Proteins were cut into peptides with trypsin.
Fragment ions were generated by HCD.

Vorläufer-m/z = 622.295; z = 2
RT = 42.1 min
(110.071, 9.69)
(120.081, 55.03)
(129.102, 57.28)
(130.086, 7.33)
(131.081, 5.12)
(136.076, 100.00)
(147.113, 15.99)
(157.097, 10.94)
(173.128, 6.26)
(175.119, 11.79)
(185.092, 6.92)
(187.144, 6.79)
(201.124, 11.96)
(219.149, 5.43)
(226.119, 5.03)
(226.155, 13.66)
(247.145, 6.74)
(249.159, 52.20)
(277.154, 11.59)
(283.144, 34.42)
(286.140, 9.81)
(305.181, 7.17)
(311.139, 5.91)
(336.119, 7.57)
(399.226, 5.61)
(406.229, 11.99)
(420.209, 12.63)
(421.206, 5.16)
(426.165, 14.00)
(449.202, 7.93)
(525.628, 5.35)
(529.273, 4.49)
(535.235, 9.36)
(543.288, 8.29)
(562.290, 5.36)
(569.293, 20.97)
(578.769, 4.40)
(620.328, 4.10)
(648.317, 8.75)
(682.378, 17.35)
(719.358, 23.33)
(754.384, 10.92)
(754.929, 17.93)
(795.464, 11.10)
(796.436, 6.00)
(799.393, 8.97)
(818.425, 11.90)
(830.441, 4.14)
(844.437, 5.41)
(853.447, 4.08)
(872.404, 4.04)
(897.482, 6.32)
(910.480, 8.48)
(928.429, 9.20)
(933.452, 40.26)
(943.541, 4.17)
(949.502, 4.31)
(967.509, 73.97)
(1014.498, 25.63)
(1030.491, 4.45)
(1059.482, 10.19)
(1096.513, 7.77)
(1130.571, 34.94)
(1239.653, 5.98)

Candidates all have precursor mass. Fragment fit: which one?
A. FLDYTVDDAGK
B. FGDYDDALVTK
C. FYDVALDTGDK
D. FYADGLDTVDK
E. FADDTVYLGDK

Option C. Totals of matched b and y ions: 2 for A, 2 for B, 10 for C, 4 for D and 2 for E.

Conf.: near certain
Fragment assignments: 147.113 y1, 420.209 y4, 535.235 y5, 648.317 y6, 719.358 y7, 818.425 y8, 933.452 y9, 1096.513 y10, 311.139 b2, 426.165 b3, 129.102 y1-H2O, 130.086 y1-NH3, 283.144 a2, 286.140 internal DVA, 399.226 internal DVAL, 449.202 internal YDVA, 120.081 imm. F, 136.076 imm. Y
Probable co-eluting peptide: LSDYFPKPYPNPEAAR, 3+, precursor 622.31. Ions: 175.119 y1, 201.124 b2, 543.288 y5, 754.384 y7, 1014.498 y9, 1239.653 y11